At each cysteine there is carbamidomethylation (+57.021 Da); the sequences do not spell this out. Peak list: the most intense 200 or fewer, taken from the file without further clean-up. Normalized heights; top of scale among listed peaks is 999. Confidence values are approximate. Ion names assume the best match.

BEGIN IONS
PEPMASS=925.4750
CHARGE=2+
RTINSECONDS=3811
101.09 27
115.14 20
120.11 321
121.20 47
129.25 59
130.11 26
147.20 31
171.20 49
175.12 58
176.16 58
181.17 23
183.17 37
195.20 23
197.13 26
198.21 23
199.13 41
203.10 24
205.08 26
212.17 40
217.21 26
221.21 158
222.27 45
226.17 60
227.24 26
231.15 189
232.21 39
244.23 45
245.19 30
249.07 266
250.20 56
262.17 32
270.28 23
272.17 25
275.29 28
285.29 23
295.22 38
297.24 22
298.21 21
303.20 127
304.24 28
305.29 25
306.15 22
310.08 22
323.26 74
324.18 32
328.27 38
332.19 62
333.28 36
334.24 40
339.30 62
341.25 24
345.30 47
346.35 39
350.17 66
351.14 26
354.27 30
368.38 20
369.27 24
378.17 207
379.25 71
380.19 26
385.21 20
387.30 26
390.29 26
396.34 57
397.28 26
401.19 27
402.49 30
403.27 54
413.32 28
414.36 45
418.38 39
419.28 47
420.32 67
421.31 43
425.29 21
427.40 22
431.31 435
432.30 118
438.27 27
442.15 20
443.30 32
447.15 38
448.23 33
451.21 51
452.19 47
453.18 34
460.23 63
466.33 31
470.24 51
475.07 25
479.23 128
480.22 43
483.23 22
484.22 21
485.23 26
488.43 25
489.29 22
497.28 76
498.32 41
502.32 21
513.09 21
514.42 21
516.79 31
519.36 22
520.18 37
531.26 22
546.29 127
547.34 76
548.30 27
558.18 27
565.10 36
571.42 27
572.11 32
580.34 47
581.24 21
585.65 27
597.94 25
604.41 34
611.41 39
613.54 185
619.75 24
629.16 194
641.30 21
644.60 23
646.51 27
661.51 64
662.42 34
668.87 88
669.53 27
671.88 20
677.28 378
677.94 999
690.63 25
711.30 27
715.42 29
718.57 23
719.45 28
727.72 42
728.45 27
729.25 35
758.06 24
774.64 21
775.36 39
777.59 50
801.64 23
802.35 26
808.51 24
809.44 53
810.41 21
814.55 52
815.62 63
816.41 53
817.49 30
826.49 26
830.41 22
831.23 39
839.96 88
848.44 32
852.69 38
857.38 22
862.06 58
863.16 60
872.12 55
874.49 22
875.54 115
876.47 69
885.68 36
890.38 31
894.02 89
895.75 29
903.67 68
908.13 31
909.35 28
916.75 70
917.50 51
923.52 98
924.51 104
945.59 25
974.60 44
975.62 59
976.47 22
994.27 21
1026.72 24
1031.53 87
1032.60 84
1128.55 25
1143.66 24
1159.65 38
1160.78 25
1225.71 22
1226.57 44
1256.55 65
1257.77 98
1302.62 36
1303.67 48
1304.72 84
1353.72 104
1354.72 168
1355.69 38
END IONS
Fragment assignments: 147.20 is y1, 221.21 is a2, 231.15 is b2-H2O, 249.07 is b2, 303.20 is y2, 378.17 is b3-H2O, 379.25 is b3-H2O M+1, 431.31 is y3, 432.30 is y3 M+1, 479.23 is b4-H2O, 480.22 is b4-H2O M+1, 497.28 is b4, 546.29 is y4, 629.16 is y11++, 677.28 is y12++, 802.35 is b7-NH3, 875.54 is y7, 1031.53 is y9, 1304.72 is b12, 1353.72 is y12
Rank 1: FTFTPPQGVTIDDQRK
Match confidence: 99%
Close rivals: nothing close
Mods: none | Calculated monoisotopic mass: 1848.9370 Da | Precursor error: -0.8 ppm | Backbone bonds with an ion: 9 of 15 | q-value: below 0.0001 | Measured neutral mass: 1848.935 Da | Residues whose order the peaks leave open: F1-T2, F3-T4, P6-Q7, G8-V9, T10-D12

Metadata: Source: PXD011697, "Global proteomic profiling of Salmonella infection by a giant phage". Sample details: organism: Salmonella enterica serovar Typhimurium; material: cells; medium: M9CA medium with glucose. The proteins were cleaved with trypsin. Note that the instrument was Orbitrap Fusion Lumos. Low-resolution MS/MS; allow 0.5 m/z on fragment masses.